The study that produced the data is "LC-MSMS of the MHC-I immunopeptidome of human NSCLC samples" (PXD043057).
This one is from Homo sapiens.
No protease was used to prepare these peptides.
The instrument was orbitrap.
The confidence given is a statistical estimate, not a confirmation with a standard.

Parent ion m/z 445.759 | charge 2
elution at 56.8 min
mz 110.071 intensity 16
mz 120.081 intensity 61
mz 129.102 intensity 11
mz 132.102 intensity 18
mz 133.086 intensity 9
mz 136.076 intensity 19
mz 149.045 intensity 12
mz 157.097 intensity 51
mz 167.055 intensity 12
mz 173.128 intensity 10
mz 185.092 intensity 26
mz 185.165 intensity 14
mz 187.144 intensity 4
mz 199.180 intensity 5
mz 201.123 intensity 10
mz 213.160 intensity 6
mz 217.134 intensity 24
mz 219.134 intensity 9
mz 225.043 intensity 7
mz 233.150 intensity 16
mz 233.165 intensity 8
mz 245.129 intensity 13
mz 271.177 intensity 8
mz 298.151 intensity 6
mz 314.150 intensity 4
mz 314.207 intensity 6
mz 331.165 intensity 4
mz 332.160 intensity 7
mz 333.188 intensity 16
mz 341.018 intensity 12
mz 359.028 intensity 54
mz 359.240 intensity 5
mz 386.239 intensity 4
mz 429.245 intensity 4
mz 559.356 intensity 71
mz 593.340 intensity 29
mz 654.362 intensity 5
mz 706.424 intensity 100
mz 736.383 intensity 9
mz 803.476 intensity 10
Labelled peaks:
| m/z | ion |
|---|---|
| 132.102 | y1 |
| 359.240 | y3 |
| 559.356 | y5 |
| 706.424 | y6 |
| 803.476 | y7 |
| 185.092 | b2 |
| 332.160 | b3 |
| 271.177 | y2-NH3 |
| 429.245 | y4-NH3 |
| 314.150 | b3-H2O |
| 157.097 | a2 |
| 173.128 | int. LS-CO |
| 201.123 | int. LS |
| 217.134 | int. PF-CO |
| 245.129 | int. PF |
| 120.081 | immonium F |
Ranked matches:
1. SPFLSARL (99%)
Modified residues: none; Chemical formula: C41H67N11O11; Monoisotopic mass: 889.5022 Da; Intensity explained: 59%; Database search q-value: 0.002; Protein match: Palmitoyltransferase ZDHHC5 (ZDHHC5, Q9C0B5); Position in protein: 499-506; Observed mass: 889.503 Da; Residues whose order the peaks leave open: L4-S5, A6-R7